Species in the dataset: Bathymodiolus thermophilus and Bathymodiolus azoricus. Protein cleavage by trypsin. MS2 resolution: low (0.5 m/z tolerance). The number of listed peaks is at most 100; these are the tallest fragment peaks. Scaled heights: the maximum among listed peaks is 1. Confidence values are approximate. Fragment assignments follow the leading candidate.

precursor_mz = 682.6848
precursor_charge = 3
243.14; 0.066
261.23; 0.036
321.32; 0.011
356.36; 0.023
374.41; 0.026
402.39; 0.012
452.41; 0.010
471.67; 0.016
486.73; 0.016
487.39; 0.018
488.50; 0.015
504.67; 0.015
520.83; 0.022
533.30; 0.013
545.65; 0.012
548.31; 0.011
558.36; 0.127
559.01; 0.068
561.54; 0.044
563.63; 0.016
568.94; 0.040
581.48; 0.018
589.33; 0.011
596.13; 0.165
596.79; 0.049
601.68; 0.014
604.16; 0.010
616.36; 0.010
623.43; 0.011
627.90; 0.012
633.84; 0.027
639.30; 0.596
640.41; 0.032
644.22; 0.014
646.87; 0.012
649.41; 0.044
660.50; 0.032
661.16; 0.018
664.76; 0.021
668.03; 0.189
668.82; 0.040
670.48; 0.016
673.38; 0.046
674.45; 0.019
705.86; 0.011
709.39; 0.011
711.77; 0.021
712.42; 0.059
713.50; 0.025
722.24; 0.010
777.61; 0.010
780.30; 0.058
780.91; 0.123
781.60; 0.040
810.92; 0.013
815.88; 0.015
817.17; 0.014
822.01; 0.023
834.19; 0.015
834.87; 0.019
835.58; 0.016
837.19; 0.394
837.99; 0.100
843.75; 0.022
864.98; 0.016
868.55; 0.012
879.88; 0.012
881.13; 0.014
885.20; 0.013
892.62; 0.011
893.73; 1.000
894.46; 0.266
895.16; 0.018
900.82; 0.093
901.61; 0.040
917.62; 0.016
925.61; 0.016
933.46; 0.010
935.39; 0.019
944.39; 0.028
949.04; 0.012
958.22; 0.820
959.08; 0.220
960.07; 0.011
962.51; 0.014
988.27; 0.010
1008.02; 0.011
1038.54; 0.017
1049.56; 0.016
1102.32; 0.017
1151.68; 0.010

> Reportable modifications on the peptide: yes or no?
None.

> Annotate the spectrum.
243.14  y_2-H2O
261.23  y_2
356.36  y_3-H2O
374.41  y_3
596.13  b_17+++
639.30  b_18+++
668.03  b_13++ or y_12++
780.30  b_15++
837.19  b_16++
893.73  b_17++
900.82  y_17++
958.22  b_18++

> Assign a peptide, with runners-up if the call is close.
  VFAGAEHTHGAQQPQLLEI 0.99